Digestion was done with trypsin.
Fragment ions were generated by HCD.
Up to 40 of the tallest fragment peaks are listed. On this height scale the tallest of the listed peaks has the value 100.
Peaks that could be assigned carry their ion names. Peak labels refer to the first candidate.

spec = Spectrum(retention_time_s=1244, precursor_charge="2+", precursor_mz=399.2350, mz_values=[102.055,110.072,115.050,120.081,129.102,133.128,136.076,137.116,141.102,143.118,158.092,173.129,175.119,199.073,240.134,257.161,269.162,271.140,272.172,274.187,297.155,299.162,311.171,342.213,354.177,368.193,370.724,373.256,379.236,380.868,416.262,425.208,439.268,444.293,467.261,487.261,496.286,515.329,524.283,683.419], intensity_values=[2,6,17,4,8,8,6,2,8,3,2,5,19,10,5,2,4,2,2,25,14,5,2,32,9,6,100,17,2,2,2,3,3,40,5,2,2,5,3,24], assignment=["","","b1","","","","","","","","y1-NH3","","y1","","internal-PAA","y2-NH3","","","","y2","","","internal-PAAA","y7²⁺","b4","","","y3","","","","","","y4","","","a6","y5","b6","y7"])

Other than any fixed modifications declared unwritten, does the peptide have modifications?
Yes. What should be reported: carbamylation on the N-terminus.

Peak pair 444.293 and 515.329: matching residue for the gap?
That is a gap of 71.036, so it matches alanine (A) (residue mass 71.037).

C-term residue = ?
That is arginine (R).

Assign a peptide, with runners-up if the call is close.
(+43.01)-APAAAVVR (secure)